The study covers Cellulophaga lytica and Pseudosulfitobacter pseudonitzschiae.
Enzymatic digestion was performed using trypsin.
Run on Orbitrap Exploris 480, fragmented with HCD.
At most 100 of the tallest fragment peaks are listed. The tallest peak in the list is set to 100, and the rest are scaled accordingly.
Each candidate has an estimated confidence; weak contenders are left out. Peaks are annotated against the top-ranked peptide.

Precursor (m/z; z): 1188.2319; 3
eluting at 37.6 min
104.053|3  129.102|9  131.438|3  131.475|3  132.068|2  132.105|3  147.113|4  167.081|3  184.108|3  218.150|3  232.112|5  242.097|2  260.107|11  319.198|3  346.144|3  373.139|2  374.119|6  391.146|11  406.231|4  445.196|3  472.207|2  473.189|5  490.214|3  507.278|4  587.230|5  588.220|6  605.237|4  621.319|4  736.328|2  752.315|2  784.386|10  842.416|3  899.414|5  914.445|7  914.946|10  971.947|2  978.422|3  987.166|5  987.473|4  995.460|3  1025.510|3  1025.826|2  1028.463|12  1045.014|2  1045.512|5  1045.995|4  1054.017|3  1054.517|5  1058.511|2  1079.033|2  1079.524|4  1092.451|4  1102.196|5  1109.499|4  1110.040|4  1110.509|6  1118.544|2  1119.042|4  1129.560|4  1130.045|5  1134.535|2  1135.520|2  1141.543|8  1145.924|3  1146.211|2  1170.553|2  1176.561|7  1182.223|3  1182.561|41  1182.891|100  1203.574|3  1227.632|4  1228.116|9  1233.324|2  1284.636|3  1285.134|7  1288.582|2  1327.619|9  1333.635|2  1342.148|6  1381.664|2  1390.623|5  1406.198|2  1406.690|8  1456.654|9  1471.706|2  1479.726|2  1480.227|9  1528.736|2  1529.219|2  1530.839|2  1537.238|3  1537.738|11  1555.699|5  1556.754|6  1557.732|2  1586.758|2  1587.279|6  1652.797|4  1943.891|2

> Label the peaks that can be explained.
147.113 y1 +K, 218.150 y2 +A, 319.198 y3 +T, 406.231 y4 +S, 507.278 y5 +T, 621.319 y6 +N, 784.386 y7 +Y, 899.414 y8 +D, 1028.463 y9 +E, 1141.543 y10 +I, 1327.619 y11 +W, 1456.654 y12 +E, 1555.699 y13 +V, 842.416 y14(2+) +K, 914.445 y16(2+) +GS, 971.947 y17(2+) +D, 1079.033 y19(2+) +TI, 1129.560 y20(2+) +T, 1284.636 y23(2+) +NPV, 1342.148 y24(2+) +D, 1406.198 y25(2+) +K, 1479.726 y26(2+) +F, 1537.238 y27(2+) +D, 1586.758 y28(2+) +V, 260.107 b2 +QM, 391.146 b3 +M, 490.214 b4 +V, 605.237 b5 +D, 752.315 b6 +F, 1054.017 b19(2+), 1118.544 b20(2+) +E, 1471.706 b25(2+), 129.102 y1-H2O, 1537.738 y13-H2O, 1170.553 y21-NH3(2+), 1333.635 y24-NH3(2+), 1528.736 y27-NH3(2+), 242.097 b2-H2O, 373.139 b3-H2O, 374.119 b3-NH3, 472.207 b4-H2O, 473.189 b4-NH3, 587.230 b5-H2O, 588.220 b5-NH3, 978.422 b8-NH3, 1092.451 b9-NH3, 1288.582 b11-NH3, 995.460 b18-H2O(2+), 1045.014 b19-H2O(2+), 1045.512 b19-NH3(2+), 1110.040 b20-NH3(2+), 1381.664 b24-NH3(2+), 232.112 a2, 1182.223 parent-H2O(3+), 1182.561 parent-NH3(3+), 346.144 MVD internal, 104.053 immonium M, 914.946 y16(2+) iso1, 1054.517 b19(2+) iso1, 1119.042 b20(2+) iso1, 1182.891 parent-NH3(3+) iso1, 1285.134 y23(2+) iso1

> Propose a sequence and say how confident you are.
- QMMVDFKDNPVTTIDGSKVEWIEDYNTSTAK | 99%

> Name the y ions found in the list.
y1, y2, y3, y4, y5, y6, y7, y8, y9, y10, y11, y12, y13, y14, y16, y17, y19, y20, y23, y24, y25, y26, y27 and y28.

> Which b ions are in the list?
b2, b3, b4, b5, b6, b19, b20 and b25.

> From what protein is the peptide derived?
Phosphoglucomutase/phosphomannomutase alpha/beta/alpha domain I (Celly_2561, F0RIN4, Cellulophaga lytica), residues 463 to 493.

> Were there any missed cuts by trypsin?
The missed-cleavage count is 2, with no cut after K7 and K18.